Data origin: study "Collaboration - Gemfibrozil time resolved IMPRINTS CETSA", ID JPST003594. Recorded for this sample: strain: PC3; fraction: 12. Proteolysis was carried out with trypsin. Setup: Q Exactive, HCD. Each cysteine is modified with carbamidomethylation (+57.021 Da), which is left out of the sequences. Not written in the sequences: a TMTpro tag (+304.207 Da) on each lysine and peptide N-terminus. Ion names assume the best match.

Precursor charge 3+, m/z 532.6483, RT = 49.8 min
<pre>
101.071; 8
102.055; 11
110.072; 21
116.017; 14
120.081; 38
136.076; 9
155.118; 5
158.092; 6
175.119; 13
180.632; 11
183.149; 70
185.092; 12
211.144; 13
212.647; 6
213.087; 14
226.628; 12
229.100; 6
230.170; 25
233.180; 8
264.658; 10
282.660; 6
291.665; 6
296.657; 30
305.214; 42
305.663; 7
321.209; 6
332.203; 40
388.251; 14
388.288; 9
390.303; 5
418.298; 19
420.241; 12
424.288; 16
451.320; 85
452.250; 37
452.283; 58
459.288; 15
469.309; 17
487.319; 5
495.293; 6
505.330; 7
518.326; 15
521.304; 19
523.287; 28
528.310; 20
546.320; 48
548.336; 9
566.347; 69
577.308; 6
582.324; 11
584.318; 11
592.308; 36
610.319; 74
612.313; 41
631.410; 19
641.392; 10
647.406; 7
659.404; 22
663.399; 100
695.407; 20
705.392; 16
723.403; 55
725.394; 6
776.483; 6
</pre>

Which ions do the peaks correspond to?
451.320 (y1) | 566.347 (y2) | 663.399 (y3) | 332.203 (y3(2+)) | 776.483 (y4) | 452.250 (b1) | 523.287 (b2) | 610.319 (b3) | 723.403 (b4) | 548.336 (y2-18) | 459.288 (b2-64) | 546.320 (b3-64) | 592.308 (b3-18) | 659.404 (b4-64) | 705.392 (b4-18) | 495.293 (a2) | 582.324 (a3) | 695.407 (a4) | 183.149 (internal IP-28) | 185.092 (internal PD-28) | 211.144 (internal IP) | 213.087 (internal PD) | 305.214 (intact tag)

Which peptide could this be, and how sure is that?
M(ox)ASIPLPDK, confident, 99%

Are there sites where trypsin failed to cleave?
The peptide contains none.